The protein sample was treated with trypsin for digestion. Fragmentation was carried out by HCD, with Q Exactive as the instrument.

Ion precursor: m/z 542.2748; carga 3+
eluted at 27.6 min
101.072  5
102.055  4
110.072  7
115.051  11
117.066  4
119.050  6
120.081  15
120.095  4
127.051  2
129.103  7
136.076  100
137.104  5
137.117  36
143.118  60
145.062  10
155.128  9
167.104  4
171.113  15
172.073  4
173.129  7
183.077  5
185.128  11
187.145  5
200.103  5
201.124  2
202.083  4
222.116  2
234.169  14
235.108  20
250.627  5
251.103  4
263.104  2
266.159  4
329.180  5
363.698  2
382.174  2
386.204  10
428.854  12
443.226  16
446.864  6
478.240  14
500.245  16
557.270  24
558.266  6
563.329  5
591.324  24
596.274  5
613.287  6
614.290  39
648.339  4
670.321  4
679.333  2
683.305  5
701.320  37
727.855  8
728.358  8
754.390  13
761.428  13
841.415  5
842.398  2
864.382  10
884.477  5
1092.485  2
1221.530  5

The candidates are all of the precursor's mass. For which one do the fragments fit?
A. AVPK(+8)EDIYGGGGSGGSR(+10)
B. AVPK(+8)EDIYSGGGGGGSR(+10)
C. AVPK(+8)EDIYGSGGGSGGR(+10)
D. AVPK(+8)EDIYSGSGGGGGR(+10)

B

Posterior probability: 0.99
Interpreted peaks: 102.055 (imm(E)); 115.051 (internal GG); 117.066 (internal SG-CO); 127.051 (internal SG-H2O); 136.076 (imm(Y)); 143.118 (a2); 145.062 (internal SG); 171.113 (b2); 172.073 (internal GGG); 185.128 (y1); 202.083 (internal SGG); 222.116 (y5++); 234.169 (internal PK(+8)); 250.627 (y6++); 251.103 (internal YS); 266.159 (internal K(+8)E); 329.180 (y3); 386.204 (y4); 443.226 (y5); 478.240 (internal PK(+8)ED); 500.245 (y6); 557.270 (y7); 591.324 (internal PK(+8)EDI); 596.274 (y8-H2O); 614.290 (y8); 648.339 (b6); 670.321 (y14-H2O++); 679.333 (y14++); 683.305 (y9-H2O); 701.320 (y9); 727.855 (y15++); 728.358 (y15++ 13C); 754.390 (internal PK(+8)EDIY); 761.428 (b7); 864.382 (y10); 1092.485 (y12); 1221.530 (y13)